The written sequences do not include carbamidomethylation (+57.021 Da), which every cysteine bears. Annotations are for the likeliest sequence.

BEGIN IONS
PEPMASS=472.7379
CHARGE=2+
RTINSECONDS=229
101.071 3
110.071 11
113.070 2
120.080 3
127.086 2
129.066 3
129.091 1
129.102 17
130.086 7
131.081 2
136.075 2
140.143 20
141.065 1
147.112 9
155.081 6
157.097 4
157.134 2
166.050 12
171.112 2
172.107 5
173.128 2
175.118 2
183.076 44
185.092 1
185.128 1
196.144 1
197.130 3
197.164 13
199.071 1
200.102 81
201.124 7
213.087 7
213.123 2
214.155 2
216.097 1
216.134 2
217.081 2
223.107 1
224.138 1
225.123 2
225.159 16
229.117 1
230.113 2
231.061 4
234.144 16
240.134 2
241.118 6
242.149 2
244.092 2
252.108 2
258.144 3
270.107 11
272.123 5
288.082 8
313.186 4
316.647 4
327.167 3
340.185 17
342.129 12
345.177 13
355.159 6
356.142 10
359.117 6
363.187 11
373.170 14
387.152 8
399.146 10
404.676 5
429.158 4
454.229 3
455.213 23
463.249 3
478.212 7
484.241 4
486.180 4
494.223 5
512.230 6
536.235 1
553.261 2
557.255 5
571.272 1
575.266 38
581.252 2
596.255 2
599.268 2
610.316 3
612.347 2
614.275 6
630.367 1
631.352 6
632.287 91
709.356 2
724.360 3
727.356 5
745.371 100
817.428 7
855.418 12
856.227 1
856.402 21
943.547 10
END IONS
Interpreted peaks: immonium Q (101.07), internal GP-CO (127.09), y1-H2O (129.10), y1-NH3 (130.09), y1 (147.11), internal GP (155.08), internal LG (171.11), a2 (172.11), b2-NH3 (183.08), internal PD-CO (185.09), internal ES-H2O (199.07), b2 (200.10), internal PD (213.09), internal QL-CO (214.16), y2-H2O (216.13), internal ES (217.08), y2 (234.14), internal QL (242.15), internal GPD (270.11), b3 (313.19), y6 2+ (316.65), internal PDE (342.13), y3-H2O (345.18), y3 (363.19), internal PDES (429.16), y4 (478.21), y5-H2O (557.26), y5 (575.27), y6-H2O (614.28), y6 (632.29), y7-H2O (727.36), y7 (745.37), y8-H2O (855.42), y8-NH3 (856.40)
Rank 1: AQLGPDESK
Posterior probability: 0.99
Mods: none
Chemical formula: C39H65N11O16
Cleavages seen: 7 of 8

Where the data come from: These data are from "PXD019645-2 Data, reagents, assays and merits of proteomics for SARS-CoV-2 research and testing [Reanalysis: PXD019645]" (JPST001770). Proteins were cut into peptides with trypsin. The peptides were measured on Orbitrap Fusion Lumos.